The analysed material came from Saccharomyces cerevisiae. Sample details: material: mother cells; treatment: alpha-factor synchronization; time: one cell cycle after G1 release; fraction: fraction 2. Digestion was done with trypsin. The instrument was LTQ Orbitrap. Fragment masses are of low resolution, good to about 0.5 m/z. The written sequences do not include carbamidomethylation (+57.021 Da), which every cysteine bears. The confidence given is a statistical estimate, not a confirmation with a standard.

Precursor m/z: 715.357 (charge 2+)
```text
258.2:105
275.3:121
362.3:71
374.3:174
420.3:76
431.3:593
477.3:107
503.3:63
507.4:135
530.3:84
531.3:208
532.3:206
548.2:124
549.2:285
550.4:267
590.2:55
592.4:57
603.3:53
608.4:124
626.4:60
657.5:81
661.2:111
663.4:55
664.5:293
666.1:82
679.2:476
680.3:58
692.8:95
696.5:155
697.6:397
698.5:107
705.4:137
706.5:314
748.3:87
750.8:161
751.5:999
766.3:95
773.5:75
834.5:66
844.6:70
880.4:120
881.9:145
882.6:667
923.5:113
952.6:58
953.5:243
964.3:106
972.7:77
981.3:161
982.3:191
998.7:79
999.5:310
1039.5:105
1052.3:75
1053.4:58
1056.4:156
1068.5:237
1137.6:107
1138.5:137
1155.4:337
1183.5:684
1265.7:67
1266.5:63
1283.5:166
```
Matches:
- VFDDAMSNLGVQK(+6) (secure)
Mods: a heavy SILAC label on K13 | Molecular formula: C55[13C]6H98N16O21S | Calculated monoisotopic mass: 1428.7014 Da | Share of listed intensity explained: 43% | Cleavages seen: 8 of 12 | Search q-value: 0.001 | Protein: Thiosulfate sulfurtransferase TUM1 (TUM1, Q08686)
Annotated peaks: 751.5 is y7, 1183.5 is y11, 882.6 is y8, 679.2 is b6, 706.5 is parent-H2O^2, 664.5 is y6, 953.5 is y9, 1068.5 is y10, 548.2 is b5, 880.4 is b8, 661.2 is b6-H2O, 477.3 is b4, 766.3 is b7, 748.3 is b7-H2O, 530.3 is b5-H2O, 666.1 is y12^2, 420.3 is y4-NH3, 680.3 is b6 iso1, 592.4 is y11^2